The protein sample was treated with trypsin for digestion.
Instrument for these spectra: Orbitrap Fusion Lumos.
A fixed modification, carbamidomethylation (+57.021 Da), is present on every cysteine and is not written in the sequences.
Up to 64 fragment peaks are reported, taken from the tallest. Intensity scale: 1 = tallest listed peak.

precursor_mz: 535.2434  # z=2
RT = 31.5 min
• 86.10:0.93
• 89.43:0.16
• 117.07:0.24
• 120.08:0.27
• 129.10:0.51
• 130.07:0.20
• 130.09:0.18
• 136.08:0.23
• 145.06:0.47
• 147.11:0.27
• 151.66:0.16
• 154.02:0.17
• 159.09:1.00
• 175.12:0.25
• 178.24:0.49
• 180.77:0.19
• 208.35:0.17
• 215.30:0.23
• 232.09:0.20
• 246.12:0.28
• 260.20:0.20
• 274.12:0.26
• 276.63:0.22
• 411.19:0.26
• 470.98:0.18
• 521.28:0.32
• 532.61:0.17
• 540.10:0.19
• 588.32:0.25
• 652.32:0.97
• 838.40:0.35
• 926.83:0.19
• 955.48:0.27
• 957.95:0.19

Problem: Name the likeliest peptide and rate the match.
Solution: SGSWMNM[Oxidation]IK
Confidence: 95%
Could also be: none

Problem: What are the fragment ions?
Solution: 159.09 (imm. W), 652.32 (y5), 86.10 (imm. L/I), 129.10 (y1-H2O), 145.06 (b2), 838.40 (y6), 521.28 (y4), 246.12 (int. SW-CO), 147.11 (y1), 274.12 (int. SW), 411.19 (y6-NH3 2+), 588.32 (y5-CH4SO), 117.07 (a2), 260.20 (y2), 232.09 (b3), 130.09 (y1-NH3)

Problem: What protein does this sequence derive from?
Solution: Thiol:disulfide interchange protein DsbD (PIOMA14_I_1931, A0A0T7AN77), residues 440 to 448 (shared; other genes: 12).

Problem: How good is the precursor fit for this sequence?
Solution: The error is -0.9 ppm, given a calculated m/z of 535.2439.